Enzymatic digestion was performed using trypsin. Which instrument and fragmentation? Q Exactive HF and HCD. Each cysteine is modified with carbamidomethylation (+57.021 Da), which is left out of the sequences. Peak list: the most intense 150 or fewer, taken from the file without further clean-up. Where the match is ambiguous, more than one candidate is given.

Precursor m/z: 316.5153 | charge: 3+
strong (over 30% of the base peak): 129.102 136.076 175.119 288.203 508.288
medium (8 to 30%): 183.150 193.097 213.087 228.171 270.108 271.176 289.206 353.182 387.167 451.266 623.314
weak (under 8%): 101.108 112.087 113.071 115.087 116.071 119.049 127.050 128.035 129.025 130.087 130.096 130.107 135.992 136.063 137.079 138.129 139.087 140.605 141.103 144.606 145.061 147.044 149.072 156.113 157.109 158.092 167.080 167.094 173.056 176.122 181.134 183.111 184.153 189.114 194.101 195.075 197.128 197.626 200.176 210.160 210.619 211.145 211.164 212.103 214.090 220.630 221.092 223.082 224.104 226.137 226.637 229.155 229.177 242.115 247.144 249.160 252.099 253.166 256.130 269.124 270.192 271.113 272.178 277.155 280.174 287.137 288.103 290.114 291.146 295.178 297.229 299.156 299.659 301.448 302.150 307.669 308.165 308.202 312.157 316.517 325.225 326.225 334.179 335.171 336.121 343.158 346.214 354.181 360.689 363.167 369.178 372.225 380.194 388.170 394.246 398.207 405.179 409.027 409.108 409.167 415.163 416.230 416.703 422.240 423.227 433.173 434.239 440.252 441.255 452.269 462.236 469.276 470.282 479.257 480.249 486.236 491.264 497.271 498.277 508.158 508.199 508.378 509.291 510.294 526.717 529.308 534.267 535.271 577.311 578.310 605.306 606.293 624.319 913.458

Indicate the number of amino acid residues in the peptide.
Length: 8 residues.

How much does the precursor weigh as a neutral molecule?
It is 946.524 Da, since (m/z − 1.00728) × 3 gives that value.

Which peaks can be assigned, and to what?
- y1+, 175.119
- y2+, 288.203
- y2++, 144.606
- y3+, 451.266
- y3++, 226.137
- y4+, 508.288
- y5+, 623.314
- y5++, 312.157
- y6++, 360.689
- b2+, 228.171
- b3+, 325.225
- b4+, 440.252
- b4++, 220.630
- b5+, 497.271
- y1-H2O+, 157.109
- y1-NH3+, 158.092
- y2-H2O+, 270.192
- y2-NH3+, 271.176
- y3-NH3+, 434.239
- y4-NH3+, 491.264
- y5-NH3+, 606.293
- b2-H2O+, 210.160
- b2-NH3+, 211.145
- b4-H2O+, 422.240
- b4-NH3+, 423.227
- b5-H2O+, 479.257
- b5-NH3+, 480.249
- a1+, 101.108
- a2+, 200.176
- a3+, 297.229
- a5+, 469.276
- p+++, 316.517
- internal N[+0.9840]G-CO, 145.061
- internal N[+0.9840]G, 173.056
- internal GY-CO, 193.097
- internal VP, 197.128
- internal PN[+0.9840], 213.087
- internal GY, 221.092
- internal YL-CO, 249.160
- internal PN[+0.9840]G, 270.108
- internal YL, 277.155
- internal GYL, 334.179
- internal N[+0.9840]GY, 336.121
- internal VPN[+0.9840]G, 369.178
- internal PN[+0.9840]GY, 433.173
- immonium R-NH3, 112.087
- immonium Y, 136.076
- immonium Y iso1, 137.079
- y1+ iso1, 176.122
- internal GY-CO iso1, 194.101
- b2-H2O+ iso1, 211.164
- internal PN[+0.9840] iso1, 214.090
- y3++ iso1, 226.637
- internal PN[+0.9840]G iso1, 271.113
- y2-NH3+ iso1, 272.178
- y2+ iso1, 289.206
- b3+ iso1, 326.225
- b4+ iso1, 441.255
- y3+ iso1, 452.269
- a5+ iso1, 470.282
- b5+ iso1, 498.277
- y4+ iso1, 509.291
- y4+ iso2, 510.294
- y5+ iso1, 624.319

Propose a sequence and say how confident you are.
1. KVPN[+0.9840]GYLR, secure

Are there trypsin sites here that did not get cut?
Cleavage did not occur after K1; the total is 1.

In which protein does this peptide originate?
Tartrate-resistant acid phosphatase type 5 (ACP5, F6WFF6), residues 273 to 280.

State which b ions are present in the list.
b2, b3, b4 and b5.

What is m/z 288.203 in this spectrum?
mz=288.203; ion=y2+; description=the last 2 residues (LR), charge 1+